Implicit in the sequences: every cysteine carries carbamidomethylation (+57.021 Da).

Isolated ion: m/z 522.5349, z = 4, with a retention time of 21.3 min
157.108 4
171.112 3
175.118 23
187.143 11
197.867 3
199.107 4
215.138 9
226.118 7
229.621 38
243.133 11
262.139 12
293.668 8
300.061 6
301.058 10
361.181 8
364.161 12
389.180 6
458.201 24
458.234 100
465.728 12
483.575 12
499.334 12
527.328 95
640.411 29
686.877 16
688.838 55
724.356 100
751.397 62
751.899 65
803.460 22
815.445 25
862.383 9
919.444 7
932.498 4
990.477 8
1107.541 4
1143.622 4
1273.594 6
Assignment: RLVSAIAGGRPMYEKPADR
Est. probability: 90%
Elemental formula: C90H151N29O26S; Calculated mass: 2086.1106 Da; Precursor error: -0.0 ppm; Bond coverage: 8 of 18; Protein's organism: Mycolicibacterium smegmatis; Precursor neutral mass: 2086.110 Da; Residues the ladder does not order: R1-A5, G8-Y13, A17-D18
Assigned peaks:
mz,ion
157.108,y1-H2O
175.118,y1
229.621,y4²⁺
293.668,y5²⁺
361.181,y3
458.234,y4
499.334,a5
527.328,b5
640.411,b6
686.877,b13²⁺
688.838,y12²⁺
724.356,y13²⁺
751.397,b14²⁺
751.899,b14²⁺ iso1
815.445,b15²⁺

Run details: The sample was prepared from Mycolicibacterium smegmatis. Recorded for this sample: material: cells; genotype: CarD-FLAG; treatment: anhydrotetracycline induction; dose: 1 ng/mL anhydrotetracycline; time: exponential phase (6 h); medium: Middlebrook 7H9 with 0.2% glycerol and 0.05% Tween 80; extract: anti-FLAG immunoprecipitation eluate. Proteolytic enzyme: trypsin. Recorded with HCD fragmentation (instrument: Orbitrap Fusion Lumos).